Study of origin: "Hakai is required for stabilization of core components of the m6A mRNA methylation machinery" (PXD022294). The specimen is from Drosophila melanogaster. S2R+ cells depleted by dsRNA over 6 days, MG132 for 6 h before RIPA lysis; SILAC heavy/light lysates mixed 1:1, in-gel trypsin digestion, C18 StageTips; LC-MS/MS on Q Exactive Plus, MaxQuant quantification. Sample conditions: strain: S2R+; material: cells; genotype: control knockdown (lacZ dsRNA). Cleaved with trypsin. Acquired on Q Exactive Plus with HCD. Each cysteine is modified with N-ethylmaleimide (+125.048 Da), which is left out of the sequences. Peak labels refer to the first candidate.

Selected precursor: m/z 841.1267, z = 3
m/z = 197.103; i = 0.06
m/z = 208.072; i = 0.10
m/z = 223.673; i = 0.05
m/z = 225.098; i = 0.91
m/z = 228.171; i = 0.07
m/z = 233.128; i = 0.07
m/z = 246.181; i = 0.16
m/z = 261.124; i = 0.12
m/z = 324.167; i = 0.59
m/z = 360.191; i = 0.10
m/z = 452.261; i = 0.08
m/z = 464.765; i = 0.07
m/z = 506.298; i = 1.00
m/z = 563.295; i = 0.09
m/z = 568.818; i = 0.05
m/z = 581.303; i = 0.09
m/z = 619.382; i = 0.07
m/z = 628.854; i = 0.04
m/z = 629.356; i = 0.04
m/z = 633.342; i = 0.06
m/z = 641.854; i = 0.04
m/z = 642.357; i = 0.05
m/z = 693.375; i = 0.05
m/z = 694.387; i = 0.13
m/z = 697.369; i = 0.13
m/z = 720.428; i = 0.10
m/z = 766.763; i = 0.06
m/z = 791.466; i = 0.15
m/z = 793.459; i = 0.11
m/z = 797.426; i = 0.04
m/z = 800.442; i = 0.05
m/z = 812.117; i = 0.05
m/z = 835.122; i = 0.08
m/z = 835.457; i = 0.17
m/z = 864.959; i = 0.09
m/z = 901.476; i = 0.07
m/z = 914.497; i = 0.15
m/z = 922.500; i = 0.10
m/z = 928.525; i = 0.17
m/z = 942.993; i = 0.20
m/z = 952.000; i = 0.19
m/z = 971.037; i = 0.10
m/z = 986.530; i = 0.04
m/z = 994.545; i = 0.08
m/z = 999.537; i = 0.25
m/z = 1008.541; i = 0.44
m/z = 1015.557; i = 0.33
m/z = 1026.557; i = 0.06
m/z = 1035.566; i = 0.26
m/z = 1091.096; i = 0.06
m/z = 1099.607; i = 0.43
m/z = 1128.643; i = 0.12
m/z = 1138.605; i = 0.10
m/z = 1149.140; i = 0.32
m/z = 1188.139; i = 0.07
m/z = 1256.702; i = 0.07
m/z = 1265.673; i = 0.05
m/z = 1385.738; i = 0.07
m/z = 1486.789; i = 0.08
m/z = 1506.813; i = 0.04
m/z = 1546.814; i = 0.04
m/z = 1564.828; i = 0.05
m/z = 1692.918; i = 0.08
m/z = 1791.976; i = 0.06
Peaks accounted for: y2+ +VK = 246.181, y4+ +PY = 506.298, y5+ +I = 619.382, y6+ +T = 720.428, y7+ +A = 791.466, y8+ +H = 928.525, y8++ = 464.765, y9+ +S = 1015.557, y10+ +I = 1128.643, y11+ +Q = 1256.702, y11++ = 628.854, y12+ +E = 1385.738, y12++ = 693.375, y13+ +T = 1486.789, y14++ +L = 800.442, y15++ +E = 864.959, y16++ +V = 914.497, y17++ +I = 971.037, y19++ +KE = 1099.607, y20++ +V = 1149.140, y21+++ +H = 812.117, b2+ +SH = 225.098, b3+ +V = 324.167, b4+ +K = 452.261, b5+ +E = 581.303, b6+ +I = 694.387, b7+ +V = 793.459, b8+ +E = 922.500, b10++ +LT = 568.818, b11+ +E = 1265.673, b11++ = 633.342, b12++ +Q = 697.369, b13+ +I = 1506.813, b14++ +S = 797.426, b16++ +HA = 901.476, b17++ +T = 952.000, b18++ +I = 1008.541, b20++ +PY = 1138.605, b21++ +V = 1188.139, y2-H2O+ = 228.171, y18-H2O++ = 1026.557, y19-NH3++ = 1091.096, b5-H2O+ = 563.295, b17-H2O++ = 942.993, b18-H2O++ = 999.537, a2+ = 197.103, p-H2O+++ = 835.122, p-NH3+++ = 835.457, PY-CO internal = 233.128, PY internal = 261.124, PYV internal = 360.191, y11++ isotope = 629.356
Candidate peptides: {"SHVKEIVELTEQISHATIPYVK": 0.99}
Molecular formula: C114H185N29O35
Backbone bonds with an ion: 20 of 21
Measured neutral mass: 2520.358 Da
Residues whose order the peaks leave open: P19-Y20